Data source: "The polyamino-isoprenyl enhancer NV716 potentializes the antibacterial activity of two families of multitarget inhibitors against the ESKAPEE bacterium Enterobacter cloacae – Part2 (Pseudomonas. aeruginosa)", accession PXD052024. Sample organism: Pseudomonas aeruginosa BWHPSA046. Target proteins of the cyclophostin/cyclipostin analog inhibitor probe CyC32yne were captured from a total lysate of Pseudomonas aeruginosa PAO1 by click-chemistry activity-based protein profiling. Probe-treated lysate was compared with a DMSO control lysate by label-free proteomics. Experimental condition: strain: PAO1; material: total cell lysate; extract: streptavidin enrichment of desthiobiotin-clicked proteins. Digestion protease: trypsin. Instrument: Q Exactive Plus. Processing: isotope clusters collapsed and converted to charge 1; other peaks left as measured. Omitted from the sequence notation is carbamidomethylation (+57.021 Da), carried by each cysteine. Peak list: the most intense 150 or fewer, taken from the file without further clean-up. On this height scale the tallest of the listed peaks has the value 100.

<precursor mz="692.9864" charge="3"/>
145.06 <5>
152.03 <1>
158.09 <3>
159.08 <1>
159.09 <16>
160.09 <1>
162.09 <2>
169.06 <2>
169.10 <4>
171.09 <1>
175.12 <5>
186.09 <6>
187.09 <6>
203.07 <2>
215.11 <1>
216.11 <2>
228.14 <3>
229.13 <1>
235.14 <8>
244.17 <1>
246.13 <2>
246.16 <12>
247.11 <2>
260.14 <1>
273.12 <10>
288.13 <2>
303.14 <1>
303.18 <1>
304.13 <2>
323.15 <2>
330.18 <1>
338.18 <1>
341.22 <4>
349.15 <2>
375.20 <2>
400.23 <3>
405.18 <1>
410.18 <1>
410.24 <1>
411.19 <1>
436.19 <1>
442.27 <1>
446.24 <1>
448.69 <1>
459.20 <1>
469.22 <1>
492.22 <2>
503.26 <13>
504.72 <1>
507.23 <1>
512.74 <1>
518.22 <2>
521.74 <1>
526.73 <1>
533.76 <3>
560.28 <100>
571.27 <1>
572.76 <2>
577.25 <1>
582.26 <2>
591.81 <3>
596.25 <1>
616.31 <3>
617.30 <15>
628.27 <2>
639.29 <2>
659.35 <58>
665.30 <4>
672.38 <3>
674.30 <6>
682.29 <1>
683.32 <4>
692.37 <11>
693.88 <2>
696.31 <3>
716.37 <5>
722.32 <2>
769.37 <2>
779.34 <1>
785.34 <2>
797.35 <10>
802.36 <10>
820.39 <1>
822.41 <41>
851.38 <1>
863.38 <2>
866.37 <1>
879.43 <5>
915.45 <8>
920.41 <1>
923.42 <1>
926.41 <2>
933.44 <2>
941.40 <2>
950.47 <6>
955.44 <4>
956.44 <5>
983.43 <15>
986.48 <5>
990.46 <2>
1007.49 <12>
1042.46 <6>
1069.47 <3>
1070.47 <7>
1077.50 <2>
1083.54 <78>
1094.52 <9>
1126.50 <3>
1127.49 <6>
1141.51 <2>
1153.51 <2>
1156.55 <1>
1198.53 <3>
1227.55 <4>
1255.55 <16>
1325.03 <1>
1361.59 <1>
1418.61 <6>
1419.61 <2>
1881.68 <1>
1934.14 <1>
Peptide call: not identified